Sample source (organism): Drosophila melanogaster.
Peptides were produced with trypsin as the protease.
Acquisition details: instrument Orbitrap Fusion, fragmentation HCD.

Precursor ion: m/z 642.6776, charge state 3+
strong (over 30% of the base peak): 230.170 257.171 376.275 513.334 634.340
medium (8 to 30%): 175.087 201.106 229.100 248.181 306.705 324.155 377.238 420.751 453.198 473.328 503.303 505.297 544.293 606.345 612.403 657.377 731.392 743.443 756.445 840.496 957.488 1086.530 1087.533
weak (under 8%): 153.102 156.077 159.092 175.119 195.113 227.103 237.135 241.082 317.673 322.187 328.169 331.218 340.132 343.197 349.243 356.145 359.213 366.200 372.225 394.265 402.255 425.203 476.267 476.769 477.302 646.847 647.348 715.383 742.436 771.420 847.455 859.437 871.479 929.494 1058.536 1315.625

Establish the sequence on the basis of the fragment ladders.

The precursor, m/z 642.6776 with charge state 3+, has neutral mass 1925.011 Da.

y ladder (C-terminus first), start = water + proton (19.018):
y1 376.275: +357.257 = K(+229.16)
y2 513.334: +137.059 = H
y3 612.403: +99.069 = V
y4 743.443: +131.040 = M
y5 840.496: +97.053 = P
From the last y ion to the whole peptide (MH+): 1085.52 = a gap, left open

Take a proton (1.007) as the start and read the b series from the N-terminus:
b1 377.238: +376.231 = F with the terminal +229.16
b2 505.297: +128.059 = Q
b3 634.340: +129.043 = E
b4 731.392: +97.052 = P
b6 957.488: +226.096 = possibly E + P (order not shown)
b7 1086.530: +129.042 = E

What the steps support is [+229.1629]-FQEP<gap 226.096>EPMVHK[+229.1629]; they leave the rest open.

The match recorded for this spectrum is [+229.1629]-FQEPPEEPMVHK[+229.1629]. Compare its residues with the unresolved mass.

226.096 = PE (calculated 226.095)
Peptide mass: 1925.012 Da (calculated).

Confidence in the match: 99%
Labelled peaks:
  376.275 y1
  513.334 y2
  257.171 y2++
  612.403 y3
  306.705 y3++
  743.443 y4
  372.225 y4++
  840.496 y5
  420.751 y5++
  646.847 y9++
  377.238 b1
  505.297 b2
  634.340 b3
  731.392 b4
  957.488 b6
  1086.530 b7
  476.267 y6-H2O++
  349.243 a1
  477.302 a2
  606.345 a3
  929.494 a6
  1058.536 a7
  195.113 int PP
  201.106 int PM-CO
  227.103 int EP
  229.100 int PM
  237.135 int VH
  324.155 int EPP
  328.169 int PMV
  356.145 int PEE
  453.198 int EPPE
  230.170 whole tag
  647.348 y9++ isotope
  1087.533 b7 isotope